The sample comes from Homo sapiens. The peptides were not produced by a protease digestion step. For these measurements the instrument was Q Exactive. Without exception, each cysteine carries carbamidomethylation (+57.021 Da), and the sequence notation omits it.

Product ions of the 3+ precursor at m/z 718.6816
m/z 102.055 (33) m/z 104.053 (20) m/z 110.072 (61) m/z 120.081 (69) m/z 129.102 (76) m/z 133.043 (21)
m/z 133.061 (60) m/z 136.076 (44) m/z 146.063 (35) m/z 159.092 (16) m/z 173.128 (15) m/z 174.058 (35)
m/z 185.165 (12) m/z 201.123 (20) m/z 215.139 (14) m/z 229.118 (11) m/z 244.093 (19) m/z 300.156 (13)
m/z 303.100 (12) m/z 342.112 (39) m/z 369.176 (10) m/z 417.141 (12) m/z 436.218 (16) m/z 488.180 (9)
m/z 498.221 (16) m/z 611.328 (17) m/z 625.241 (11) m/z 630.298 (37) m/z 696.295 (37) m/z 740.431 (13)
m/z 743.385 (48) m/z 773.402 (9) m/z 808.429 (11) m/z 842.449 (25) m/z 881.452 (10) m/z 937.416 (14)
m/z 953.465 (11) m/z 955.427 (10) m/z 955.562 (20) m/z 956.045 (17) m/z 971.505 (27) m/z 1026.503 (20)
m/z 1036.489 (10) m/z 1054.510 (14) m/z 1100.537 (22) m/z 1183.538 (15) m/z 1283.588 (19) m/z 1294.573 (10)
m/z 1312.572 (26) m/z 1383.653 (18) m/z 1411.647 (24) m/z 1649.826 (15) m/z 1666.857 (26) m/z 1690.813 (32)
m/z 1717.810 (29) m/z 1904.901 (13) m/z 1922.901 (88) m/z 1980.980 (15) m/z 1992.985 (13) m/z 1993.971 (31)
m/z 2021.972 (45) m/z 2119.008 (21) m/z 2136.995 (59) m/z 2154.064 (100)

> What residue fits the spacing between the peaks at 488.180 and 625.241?
Peak-to-peak difference 137.061; matches histidine (H), residue mass 137.059.

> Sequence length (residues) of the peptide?
Number of residues: 19.

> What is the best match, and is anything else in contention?
1. (+42.01)-MENAHTKTVEEVLGHFGVN (99%)

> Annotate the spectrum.
* 102.055 = imm(E)
* 104.053 = imm(M)
* 110.072 = imm(H)
* 120.081 = imm(F)
* 133.061 = y1
* 146.063 = a1
* 173.128 = internal TV-CO
* 174.058 = b1
* 201.123 = internal TV
* 229.118 = internal VE
* 244.093 = internal EN
* 303.100 = b2
* 417.141 = b3
* 436.218 = y4
* 488.180 = b4
* 625.241 = b5
* 630.298 = y6
* 743.385 = y7
* 842.449 = y8
* 937.416 = b8-H2O
* 955.427 = b8
* 1036.489 = b9-H2O
* 1100.537 = y10
* 1183.538 = b10
* 1294.573 = b11-H2O
* 1312.572 = b11
* 1383.653 = a12
* 1411.647 = b12
* 1649.826 = y15-NH3
* 1666.857 = y15
* 1904.901 = b17-H2O
* 1922.901 = b17
* 1980.980 = y18
* 1993.971 = a18
* 2021.972 = b18

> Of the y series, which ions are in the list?
y1, y4, y6, y7, y8, y10, y15 and y18.

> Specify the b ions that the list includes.
b1, b2, b3, b4, b5, b8, b10, b11, b12, b17 and b18.